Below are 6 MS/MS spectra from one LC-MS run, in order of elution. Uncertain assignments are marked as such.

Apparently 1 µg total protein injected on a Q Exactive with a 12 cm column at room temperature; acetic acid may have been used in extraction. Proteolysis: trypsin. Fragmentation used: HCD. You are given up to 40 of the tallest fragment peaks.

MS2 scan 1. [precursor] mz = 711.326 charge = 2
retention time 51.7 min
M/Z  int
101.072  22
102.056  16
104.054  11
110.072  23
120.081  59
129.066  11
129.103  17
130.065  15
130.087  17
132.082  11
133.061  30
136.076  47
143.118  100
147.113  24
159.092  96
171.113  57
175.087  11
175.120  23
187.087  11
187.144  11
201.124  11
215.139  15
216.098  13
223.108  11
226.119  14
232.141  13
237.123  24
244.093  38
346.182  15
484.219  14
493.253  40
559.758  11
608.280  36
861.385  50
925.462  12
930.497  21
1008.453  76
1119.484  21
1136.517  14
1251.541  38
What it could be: {"AVDQFN[-17.0265]GVDFNGR": 0.70}
Observed mass: 1420.637 Da
Annotated peaks: 175.12: y1; 232.14: y2; 346.18: y3; 493.25: y4; 608.28: y5; 861.39: y8; 1008.45: y9; 1136.52: y10; 1251.54: y11; 171.11: b2; 1119.48: y10-NH3; 559.76: y10-H2O++; 143.12: a2; 216.10: int(DQ-CO); 244.09: int(DQ); 101.07: imm. Q; 120.08: imm. F

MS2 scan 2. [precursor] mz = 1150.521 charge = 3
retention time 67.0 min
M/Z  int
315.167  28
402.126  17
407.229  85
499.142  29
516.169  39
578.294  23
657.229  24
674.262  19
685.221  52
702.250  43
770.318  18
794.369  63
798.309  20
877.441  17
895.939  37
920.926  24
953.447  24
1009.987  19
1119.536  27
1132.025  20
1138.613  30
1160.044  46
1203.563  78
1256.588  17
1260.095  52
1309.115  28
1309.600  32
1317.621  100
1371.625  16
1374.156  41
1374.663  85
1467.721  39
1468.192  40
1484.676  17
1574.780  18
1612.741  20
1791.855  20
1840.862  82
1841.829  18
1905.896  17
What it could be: {"NDDGNWIDLSGNEIDTDELGRPLDSEGNPYK as its M+1 isotope": 0.99}
Observed mass: 3448.541 Da (M+1 peak)
Annotated peaks: 407.23: y3; 578.29: y5; 794.37: y7; 1119.54: y10; 1574.78: y14; 895.94: y16++; 1905.90: y17; 953.45: y17++; 1009.99: y18++; 1160.04: y21++; 1203.56: y22++; 1260.10: y23++; 1317.62: y24++; 1374.16: y25++; 402.13: b4; 516.17: b5; 702.25: b6; 1371.63: b25++; 1309.12: y24-NH3++; 499.14: b5-NH3; 685.22: b6-NH3; 798.31: b7-NH3; 1374.66: y25++ iso1

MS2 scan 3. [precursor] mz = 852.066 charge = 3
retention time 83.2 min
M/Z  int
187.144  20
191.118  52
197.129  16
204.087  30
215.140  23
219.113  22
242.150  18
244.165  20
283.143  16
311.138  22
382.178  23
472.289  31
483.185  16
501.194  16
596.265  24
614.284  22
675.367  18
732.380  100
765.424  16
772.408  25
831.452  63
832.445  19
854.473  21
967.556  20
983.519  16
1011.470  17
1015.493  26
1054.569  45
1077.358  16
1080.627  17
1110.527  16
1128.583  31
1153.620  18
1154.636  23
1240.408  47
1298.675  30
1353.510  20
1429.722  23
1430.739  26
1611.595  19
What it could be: {"AFDSGDSMEALMAVLNEHYPSIR as its M+1 isotope": 0.90}
Observed mass: 2553.176 Da (M+1 peak)
Annotated peaks: 472.29: y4; 772.41: y6; 1015.49: y8; 1128.58: y9; 1298.68: y11; 1429.72: y12; 1110.53: y20++; 219.11: b2; 191.12: a2

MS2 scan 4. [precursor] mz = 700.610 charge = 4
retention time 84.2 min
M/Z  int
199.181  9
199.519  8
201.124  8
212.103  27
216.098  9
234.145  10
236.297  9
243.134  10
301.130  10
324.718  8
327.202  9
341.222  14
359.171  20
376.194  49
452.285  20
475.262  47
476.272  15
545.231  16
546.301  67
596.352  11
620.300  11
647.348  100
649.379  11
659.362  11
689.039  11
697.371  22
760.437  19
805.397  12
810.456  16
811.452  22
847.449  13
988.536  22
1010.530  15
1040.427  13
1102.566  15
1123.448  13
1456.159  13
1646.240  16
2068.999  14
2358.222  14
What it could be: {"DAPNFPGLALVWNTAQNGGNLTAVSNR as its M+2 isotope": 0.85}
Observed mass: 2798.411 Da (M+2 peak)
Annotated peaks: 376.19: y3; 475.26: y4; 546.30: y5; 647.35: y6; 760.44: y7; 988.54: y10; 1102.57: y11; 545.23: b5; 359.17: y3-NH3; 212.10: int(PN); 216.10: int(NT); 301.13: int(WN); 452.29: int(PGLAL)

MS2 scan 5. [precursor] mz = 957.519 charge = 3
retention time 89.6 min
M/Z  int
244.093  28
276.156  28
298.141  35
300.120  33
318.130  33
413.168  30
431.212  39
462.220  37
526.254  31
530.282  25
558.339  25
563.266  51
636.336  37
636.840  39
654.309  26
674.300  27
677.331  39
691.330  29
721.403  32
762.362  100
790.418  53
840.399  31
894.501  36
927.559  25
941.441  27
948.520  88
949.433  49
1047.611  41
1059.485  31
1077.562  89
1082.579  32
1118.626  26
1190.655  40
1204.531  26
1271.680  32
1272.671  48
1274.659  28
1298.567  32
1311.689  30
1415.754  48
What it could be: {"VKPGLLAEGTTGQIANEISSLLMDNGIK as its M+1 isotope": 0.55}
Observed mass: 2869.535 Da (M+1 peak)
Annotated peaks: 677.33: y6; 790.42: y7; 1077.56: y10; 1190.66: y11; 530.28: y10-H2O++

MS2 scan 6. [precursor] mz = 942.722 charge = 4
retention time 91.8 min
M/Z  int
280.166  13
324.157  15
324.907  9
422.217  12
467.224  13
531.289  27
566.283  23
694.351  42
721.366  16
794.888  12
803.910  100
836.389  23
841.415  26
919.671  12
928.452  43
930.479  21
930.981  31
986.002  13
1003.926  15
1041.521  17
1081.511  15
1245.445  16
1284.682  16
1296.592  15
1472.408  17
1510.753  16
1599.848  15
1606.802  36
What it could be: {"GHNIADLDPLGINSADLDDTIPPELELSFYGLGER as its M+1 isotope": 0.85, "GHNIADLDPLGIN[+0.9840]SADLDDTIPPELELSFYGLGER": 0.05}
Observed mass: 3766.859 Da (M+1 peak)
Annotated peaks for the first candidate: 531.29: y5; 694.35: y6; 841.42: y7; 928.45: y8; 1606.80: y14; 803.91: y14++; 422.22: b4; 721.37: b7; 836.39: b8; 467.22: b9++; 324.16: int(PPE); 566.28: int(PPELE)